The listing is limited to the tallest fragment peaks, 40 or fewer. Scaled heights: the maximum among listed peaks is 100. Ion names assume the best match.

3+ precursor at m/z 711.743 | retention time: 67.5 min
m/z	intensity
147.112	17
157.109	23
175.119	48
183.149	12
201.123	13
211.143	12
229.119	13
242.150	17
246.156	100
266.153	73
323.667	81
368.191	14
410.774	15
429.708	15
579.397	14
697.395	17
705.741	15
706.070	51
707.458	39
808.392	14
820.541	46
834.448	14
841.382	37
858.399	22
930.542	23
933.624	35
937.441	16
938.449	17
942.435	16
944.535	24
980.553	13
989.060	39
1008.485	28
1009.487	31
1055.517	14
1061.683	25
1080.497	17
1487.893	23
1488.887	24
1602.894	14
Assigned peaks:
175.12,y1
246.16,y2
266.15,y4++
323.67,y5++
858.40,y7
429.71,y7++
989.06,y17++
579.40,b5
707.46,b6
820.54,b7
410.77,b7++
933.62,b8
1061.68,b9
1487.89,b13
944.54,b16++
157.11,y1-H2O
841.38,y7-NH3
942.44,y8-NH3
1055.52,y9-NH3
980.55,y17-NH3++
705.74,precursor-H2O+++
706.07,precursor-NH3+++
183.15,internal PL-CO
211.14,internal PL
242.15,internal LQ
1488.89,b13 13C
Best match: RPLVLQLIQITPDDREAR - 0.99
Modifications: none
Calculated monoisotopic mass: 2132.2066 Da
Intensity explained: 77%
Backbone bonds with an ion: 11 of 17
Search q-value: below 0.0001
Protein: dynamin GTPase (DPMN_129949, A0A9D4H239)
Residues: 61-78
Neutral mass: 2132.207 Da

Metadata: Species: Dreissena polymorpha. Protease: trypsin. Instrument of acquisition: Q Exactive HF.